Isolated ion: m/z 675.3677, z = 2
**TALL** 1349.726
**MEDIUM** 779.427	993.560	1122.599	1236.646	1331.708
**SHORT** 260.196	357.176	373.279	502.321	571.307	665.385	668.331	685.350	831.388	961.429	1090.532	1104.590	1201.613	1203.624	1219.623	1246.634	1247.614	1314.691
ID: LNEK[+86.0368]NYELLK (90%)
Matched intensity: 84%
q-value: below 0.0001
Source protein: V-type proton ATPase subunit H (Atp6v1h, Q8BVE3)
Location: 383-392
Neutral mass: 1348.721 Da
Assigned peaks: y2 260.196 | b3 357.176 | y3 373.279 | y4 502.321 | b4 571.307 | y5 665.385 | b5 685.350 | y6 779.427 | b6-NH3 831.388 | y7 993.560 | b8 1090.532 | y8-H2O 1104.590 | y8 1122.599 | b9 1203.624 | y9-NH3 1219.623 | y9 1236.646 | precursor 1349.726

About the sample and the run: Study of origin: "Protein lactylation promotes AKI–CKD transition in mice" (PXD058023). The sample comes from Mus musculus. The sample: material: kidney. Digestion enzyme: trypsin. These spectra were measured on timsTOF Pro. Fragment peaks have been charge-reduced to 1+ wherever their charge could be determined.